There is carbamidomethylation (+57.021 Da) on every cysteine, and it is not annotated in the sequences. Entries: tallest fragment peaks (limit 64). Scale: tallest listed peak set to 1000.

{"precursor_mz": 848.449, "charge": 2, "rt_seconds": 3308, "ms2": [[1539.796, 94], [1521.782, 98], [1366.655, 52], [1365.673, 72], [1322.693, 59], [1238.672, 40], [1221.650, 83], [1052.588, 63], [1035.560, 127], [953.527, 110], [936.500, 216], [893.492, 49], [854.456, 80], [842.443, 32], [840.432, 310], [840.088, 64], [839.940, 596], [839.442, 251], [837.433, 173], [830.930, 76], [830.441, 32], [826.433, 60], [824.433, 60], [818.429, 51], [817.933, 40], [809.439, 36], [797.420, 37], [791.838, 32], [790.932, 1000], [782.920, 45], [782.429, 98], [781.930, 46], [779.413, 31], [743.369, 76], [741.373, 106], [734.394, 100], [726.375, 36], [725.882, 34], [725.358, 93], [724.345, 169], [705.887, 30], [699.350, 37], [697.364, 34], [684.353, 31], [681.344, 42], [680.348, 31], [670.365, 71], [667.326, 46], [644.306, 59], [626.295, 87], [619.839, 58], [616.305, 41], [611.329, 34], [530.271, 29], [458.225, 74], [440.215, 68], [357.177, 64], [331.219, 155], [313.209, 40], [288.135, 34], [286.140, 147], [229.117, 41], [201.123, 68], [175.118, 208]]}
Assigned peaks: 175.118 y1 +R, 331.219 y2 +R, 684.353 y5 +HSE, 741.373 y6 +G, 854.456 y7 +L, 953.527 y8 +V, 1052.588 y9 +V, 1238.672 y10 +W, 619.839 y10++, 670.365 y11++ +T, 705.887 y12++ +A, 734.394 y13++ +G, 790.932 y14++ +L, 229.117 b2 +DL, 286.140 b3 +G, 357.177 b4 +A, 458.225 b5 +T, 644.306 b6 +W, 743.369 b7 +V, 842.443 b8 +V, 1365.673 b13, 1521.782 b14 +R, 313.209 y2-H2O, 530.271 y4-NH3, 667.326 y5-NH3, 724.345 y6-NH3, 837.433 y7-NH3, 936.500 y8-NH3, 1035.560 y9-NH3, 1221.650 y10-NH3, 611.329 y10-NH3++, 1322.693 y11-NH3, 697.364 y12-NH3++, 725.882 y13-NH3++, 781.930 y14-H2O++, 782.429 y14-NH3++, 440.215 b5-H2O, 626.295 b6-H2O, 725.358 b7-H2O, 824.433 b8-H2O, 201.123 a2, 616.305 a6, 839.442 precursor-H2O++, 839.940 precursor-NH3++, 288.135 internal TW
Likeliest peptide: DLGATWVVLGHSERR (99%)
Modified residues: none; Elemental formula: C74H118N24O22; Calculated mass: 1694.8853 Da; Matched intensity: 82%; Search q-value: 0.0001; Order not fixed by the main ion series: H11-E13

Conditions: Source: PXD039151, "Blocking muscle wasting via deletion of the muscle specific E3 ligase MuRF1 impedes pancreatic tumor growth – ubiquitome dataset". Sample from Mus musculus. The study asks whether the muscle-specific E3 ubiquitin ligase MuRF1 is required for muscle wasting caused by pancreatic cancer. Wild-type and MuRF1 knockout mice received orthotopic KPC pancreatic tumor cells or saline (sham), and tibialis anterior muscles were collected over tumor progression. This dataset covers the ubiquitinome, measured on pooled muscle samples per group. Proteins were digested with trypsin. Instrument = Orbitrap Fusion Lumos; fragmentation = HCD.